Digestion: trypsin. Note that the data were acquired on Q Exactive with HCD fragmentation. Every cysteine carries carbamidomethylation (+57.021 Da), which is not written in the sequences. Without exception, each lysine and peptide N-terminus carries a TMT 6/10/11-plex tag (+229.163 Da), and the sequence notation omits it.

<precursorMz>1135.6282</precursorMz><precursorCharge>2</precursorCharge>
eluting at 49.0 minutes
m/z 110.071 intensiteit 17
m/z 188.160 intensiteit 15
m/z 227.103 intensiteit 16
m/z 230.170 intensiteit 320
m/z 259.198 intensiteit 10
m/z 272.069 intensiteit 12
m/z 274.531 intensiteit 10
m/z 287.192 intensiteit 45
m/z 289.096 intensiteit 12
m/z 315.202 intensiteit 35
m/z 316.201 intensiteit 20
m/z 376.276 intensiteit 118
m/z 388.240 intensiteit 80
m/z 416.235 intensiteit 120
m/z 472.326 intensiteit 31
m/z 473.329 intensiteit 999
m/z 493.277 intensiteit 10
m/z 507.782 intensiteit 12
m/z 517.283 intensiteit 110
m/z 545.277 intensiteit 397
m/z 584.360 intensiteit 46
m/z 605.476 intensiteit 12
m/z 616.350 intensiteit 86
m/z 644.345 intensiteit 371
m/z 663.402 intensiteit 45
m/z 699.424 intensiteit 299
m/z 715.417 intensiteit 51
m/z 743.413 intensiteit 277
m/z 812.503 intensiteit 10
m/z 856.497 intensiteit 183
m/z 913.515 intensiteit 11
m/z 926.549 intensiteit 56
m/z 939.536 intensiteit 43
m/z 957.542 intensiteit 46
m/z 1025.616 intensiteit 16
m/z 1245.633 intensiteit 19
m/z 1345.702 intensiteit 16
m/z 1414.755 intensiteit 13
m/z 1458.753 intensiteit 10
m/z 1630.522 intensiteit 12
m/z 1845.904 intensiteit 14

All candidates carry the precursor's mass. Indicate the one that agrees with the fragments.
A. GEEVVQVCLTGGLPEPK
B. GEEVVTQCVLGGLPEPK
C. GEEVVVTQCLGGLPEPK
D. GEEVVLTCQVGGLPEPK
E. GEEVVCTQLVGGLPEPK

Candidate D.

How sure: near certain, 99%
Assignments:
* 227.103 = int(PE)
* 230.170 = intact tag
* 259.198 = a1
* 287.192 = b1
* 289.096 = int(CQ)
* 376.276 = y1
* 388.240 = a2
* 416.235 = b2
* 473.329 = y2
* 517.283 = a3
* 545.277 = b3
* 584.360 = y3-18
* 616.350 = a4
* 644.345 = b4
* 699.424 = y4
* 715.417 = a5
* 743.413 = b5
* 812.503 = y5
* 856.497 = b6
* 926.549 = y7
* 939.536 = b7-18
* 957.542 = b7
* 1025.616 = y8
* 1245.633 = b9
* 1414.755 = y11
* 1458.753 = b12